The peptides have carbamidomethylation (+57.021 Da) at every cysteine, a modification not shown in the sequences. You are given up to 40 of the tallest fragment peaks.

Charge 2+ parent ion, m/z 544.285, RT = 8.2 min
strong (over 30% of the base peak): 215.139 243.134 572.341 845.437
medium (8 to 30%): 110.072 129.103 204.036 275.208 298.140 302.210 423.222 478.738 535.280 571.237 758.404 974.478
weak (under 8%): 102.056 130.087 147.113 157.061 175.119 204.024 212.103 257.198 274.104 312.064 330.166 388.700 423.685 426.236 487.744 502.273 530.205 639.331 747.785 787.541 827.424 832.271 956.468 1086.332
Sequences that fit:
1. LESGEPAEKK (high, 99%)
Mods: none | Bonds covered: 6 of 9 | Order not fixed by the main ion series: G4-E5, P6-E8
Peak labels: [(102.056, "E immonium"), (129.103, "y1-H2O"), (130.087, "y1-NH3"), (147.113, "y1"), (215.139, "a2"), (243.134, "b2"), (257.198, "y2-H2O"), (274.104, "int(ESG)"), (275.208, "y2"), (298.140, "int(EPA)"), (330.166, "b3"), (423.222, "y8(2+)"), (426.236, "int(PAEK)"), (478.738, "y9-H2O(2+)"), (487.744, "y9(2+)"), (535.280, "parent-H2O(2+)"), (572.341, "y5"), (758.404, "y7"), (827.424, "y8-H2O"), (845.437, "y8"), (956.468, "y9-H2O"), (974.478, "y9")]

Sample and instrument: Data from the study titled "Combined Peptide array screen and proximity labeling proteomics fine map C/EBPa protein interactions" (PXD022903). The sample originates from Homo sapiens. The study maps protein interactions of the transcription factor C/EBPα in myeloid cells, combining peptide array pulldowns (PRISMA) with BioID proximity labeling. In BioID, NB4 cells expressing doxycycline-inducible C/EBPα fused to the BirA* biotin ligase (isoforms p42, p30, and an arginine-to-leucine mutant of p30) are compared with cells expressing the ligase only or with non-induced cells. The sample: strain: NB4; material: cells; extract: neutravidin pulldown of biotinylated proteins; method: BioID, label-free DDA, Q Exactive HF-X. The proteins had been digested by trypsin. The data were collected using HCD fragmentation.